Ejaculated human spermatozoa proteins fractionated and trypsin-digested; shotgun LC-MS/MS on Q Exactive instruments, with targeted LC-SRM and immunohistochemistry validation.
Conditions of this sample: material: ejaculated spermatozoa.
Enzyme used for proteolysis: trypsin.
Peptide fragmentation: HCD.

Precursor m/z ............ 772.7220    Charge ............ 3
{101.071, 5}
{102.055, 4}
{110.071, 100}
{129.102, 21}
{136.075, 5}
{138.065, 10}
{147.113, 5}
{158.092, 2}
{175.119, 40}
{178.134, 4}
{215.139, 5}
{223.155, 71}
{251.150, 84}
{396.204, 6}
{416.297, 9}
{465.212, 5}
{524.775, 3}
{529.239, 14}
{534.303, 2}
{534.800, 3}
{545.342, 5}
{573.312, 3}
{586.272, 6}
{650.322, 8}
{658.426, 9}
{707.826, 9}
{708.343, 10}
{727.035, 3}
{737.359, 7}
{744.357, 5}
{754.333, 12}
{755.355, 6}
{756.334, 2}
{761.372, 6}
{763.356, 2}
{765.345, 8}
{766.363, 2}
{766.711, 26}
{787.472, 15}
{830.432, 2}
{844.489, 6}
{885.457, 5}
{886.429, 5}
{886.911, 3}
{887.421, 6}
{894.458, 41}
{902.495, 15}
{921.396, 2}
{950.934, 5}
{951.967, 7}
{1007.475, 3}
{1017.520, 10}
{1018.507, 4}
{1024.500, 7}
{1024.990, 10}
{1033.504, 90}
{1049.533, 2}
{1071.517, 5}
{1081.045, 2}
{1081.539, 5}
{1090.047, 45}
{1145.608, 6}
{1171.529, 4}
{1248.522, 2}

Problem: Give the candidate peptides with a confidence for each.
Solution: HLYDERDLEKDDELELKR
Assignment confidence: near certain, 99%

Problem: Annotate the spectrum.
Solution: 102.055 [immonium E], 110.071 [immonium H], 136.075 [immonium Y], 158.092 [y1-NH3], 175.119 [y1], 223.155 [a2], 251.150 [b2], 396.204 [b3-H2O], 416.297 [y3], 465.212 [b7++], 529.239 [b4], 545.342 [y4], 573.312 [y9++], 586.272 [b9++], 650.322 [b10++], 658.426 [y5], 707.826 [b11++], 727.035 [y17+++], 756.334 [b12-H2O++], 765.345 [b12++], 766.711 [precursor-H2O+++], 787.472 [y6], 885.457 [y7-NH3], 894.458 [y14++], 902.495 [y7], 950.934 [b15++], 951.967 [y15++], 1007.475 [b16++], 1017.520 [y8], 1024.500 [b8-H2O], 1024.990 [y16-NH3++], 1033.504 [y16++], 1071.517 [b17++], 1081.045 [y17-H2O++], 1081.539 [y17-NH3++], 1090.047 [y17++], 1145.608 [y9], 1171.529 [b9]